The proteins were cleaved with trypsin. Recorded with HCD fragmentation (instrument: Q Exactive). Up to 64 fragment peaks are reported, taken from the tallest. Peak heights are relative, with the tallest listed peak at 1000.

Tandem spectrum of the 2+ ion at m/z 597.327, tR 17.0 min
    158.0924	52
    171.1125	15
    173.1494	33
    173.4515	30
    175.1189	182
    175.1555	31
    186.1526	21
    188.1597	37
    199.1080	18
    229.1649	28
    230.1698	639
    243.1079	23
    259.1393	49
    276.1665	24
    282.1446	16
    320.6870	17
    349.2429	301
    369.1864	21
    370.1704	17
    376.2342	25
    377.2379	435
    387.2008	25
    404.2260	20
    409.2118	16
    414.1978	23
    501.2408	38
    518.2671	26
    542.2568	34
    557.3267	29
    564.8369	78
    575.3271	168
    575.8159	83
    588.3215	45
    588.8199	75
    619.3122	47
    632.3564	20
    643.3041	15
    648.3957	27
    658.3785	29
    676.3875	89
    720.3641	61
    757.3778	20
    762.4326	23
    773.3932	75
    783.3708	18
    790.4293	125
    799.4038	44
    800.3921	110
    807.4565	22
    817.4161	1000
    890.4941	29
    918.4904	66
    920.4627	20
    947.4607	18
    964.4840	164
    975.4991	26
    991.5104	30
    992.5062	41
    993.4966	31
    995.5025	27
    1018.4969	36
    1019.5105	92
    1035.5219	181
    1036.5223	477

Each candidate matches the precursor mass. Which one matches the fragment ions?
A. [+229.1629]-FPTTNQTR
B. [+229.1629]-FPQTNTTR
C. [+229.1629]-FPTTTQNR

Candidate A, [+229.1629]-FPTTNQTR.

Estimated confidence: secure
Fragment assignments: 158.09 y1-NH3 | 171.11 int(PT-CO) | 175.12 y1 | 199.11 int(PT) | 230.17 cleaved tag | 243.11 int(NQ) | 259.14 y2-NH3 | 276.17 y2 | 349.24 a1 | 377.24 b1 | 387.20 y3-NH3 | 404.23 y3 | 409.21 y7²⁺ | 414.20 int(PTTN) | 501.24 y4-NH3 | 518.27 y4 | 542.26 int(PTTNQ) | 557.33 b3-H2O | 588.32 prec-H2O²⁺ | 588.82 prec-NH3²⁺ | 619.31 y5 | 643.30 int(PTTNQT) | 648.40 a4 | 658.38 b4-H2O | 676.39 b4 | 720.36 y6 | 762.43 a5 | 790.43 b5 | 799.40 y7-H2O | 800.39 y7-NH3 | 817.42 y7 | 890.49 a6 | 918.49 b6